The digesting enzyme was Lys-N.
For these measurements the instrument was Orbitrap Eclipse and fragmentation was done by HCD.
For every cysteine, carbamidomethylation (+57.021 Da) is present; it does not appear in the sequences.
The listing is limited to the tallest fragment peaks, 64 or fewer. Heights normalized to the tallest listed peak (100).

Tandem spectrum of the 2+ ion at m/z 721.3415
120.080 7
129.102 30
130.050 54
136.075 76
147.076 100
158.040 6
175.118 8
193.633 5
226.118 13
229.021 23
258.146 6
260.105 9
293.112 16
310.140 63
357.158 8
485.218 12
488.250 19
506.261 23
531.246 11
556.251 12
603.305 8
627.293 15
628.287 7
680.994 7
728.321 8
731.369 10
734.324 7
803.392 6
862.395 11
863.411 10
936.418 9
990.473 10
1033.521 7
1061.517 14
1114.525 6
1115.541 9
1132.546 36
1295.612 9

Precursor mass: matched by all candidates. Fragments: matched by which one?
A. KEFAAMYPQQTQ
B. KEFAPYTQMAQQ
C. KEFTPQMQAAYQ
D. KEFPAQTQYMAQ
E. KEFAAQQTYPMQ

KEFTPQMQAAYQ, choice C.

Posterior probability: 99%
What each peak is: 120.080 [Imm-F] | 130.050 [y1-NH3] | 136.075 [Imm-Y] | 147.076 [y1] | 226.118 [internal-PQ] | 258.146 [b2] | 260.105 [internal-QM] | 293.112 [y2-NH3] | 310.140 [y2] | 357.158 [internal-PQM] | 485.218 [internal-PQMQ] | 488.250 [b4-H2O] | 506.261 [b4] | 556.251 [internal-PQMQA] | 603.305 [b5] | 627.293 [internal-PQMQAA] | 731.369 [b6] | 936.418 [y8] | 990.473 [b8] | 1061.517 [b9] | 1114.525 [b10-H2O] | 1132.546 [b10] | 1295.612 [b11]